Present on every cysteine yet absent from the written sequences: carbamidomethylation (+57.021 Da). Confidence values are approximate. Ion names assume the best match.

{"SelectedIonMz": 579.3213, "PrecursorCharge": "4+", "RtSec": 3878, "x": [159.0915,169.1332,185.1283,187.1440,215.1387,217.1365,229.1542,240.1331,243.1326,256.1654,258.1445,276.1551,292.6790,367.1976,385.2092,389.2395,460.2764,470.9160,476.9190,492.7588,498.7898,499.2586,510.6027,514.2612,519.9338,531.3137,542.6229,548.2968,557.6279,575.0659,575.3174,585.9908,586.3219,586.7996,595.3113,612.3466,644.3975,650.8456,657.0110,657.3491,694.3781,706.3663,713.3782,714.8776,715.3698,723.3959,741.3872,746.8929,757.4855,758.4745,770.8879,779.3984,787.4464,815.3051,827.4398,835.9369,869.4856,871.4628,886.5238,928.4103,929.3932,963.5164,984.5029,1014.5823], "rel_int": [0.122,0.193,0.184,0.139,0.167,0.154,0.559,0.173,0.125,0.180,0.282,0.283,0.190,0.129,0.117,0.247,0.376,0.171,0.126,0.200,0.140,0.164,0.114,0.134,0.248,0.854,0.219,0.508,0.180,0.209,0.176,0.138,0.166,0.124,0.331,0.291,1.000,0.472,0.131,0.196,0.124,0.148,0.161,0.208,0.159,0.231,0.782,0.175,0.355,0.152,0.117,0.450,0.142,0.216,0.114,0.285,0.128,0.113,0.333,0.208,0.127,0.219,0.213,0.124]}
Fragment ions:
* 276.1551 = y2
* 389.2395 = y3
* 460.2764 = y4
* 531.3137 = y5
* 644.3975 = y6
* 757.4855 = y7
* 886.5238 = y8
* 1014.5823 = y9
* 723.3959 = y13²⁺
* 787.4464 = y14²⁺
* 499.2586 = b4
* 612.3466 = b5
* 741.3872 = b6
* 869.4856 = b7
* 984.5029 = b8
* 492.7588 = b8²⁺
* 586.7996 = b10²⁺
* 650.8456 = b11²⁺
* 714.8776 = b12²⁺
* 476.9190 = b12³⁺
* 779.3984 = b13²⁺
* 519.9338 = b13³⁺
* 835.9369 = b14²⁺
* 557.6279 = b14³⁺
* 963.5164 = b17²⁺
* 258.1445 = y2-H2O
* 498.7898 = y9-H2O²⁺
* 706.3663 = b12-NH3²⁺
* 770.8879 = b13-NH3²⁺
* 575.0659 = prec-NH3⁴⁺
* 185.1283 = int. LA
* 215.1387 = int. LE-CO
* 243.1326 = int. LE
* 256.1654 = int. LAA
* 385.2092 = int. AALE
* 575.3174 = prec-NH3⁴⁺+i
Rank 1: LDRNLEKN(deam)STKQEILAALEK - 0.99
Formula: C99H172N28O35
Calculated monoisotopic mass: 2313.2540 Da
Mass error: +0.9 ppm
Explained intensity: 65%
From protein: Prosaposin (PSAP, P07602)
Measured neutral mass: 2313.256 Da
Residues whose order the peaks leave open: L1-N4, S9-T10, E19-K20

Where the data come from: Origin (species): Homo sapiens. Experimental condition: material: lung tissue; clinical group: adjacent non-malignant lung tissue; method: nanoLC-MS/MS, Q Exactive Plus, data-dependent, label-free. Spectra were acquired by HCD fragmentation.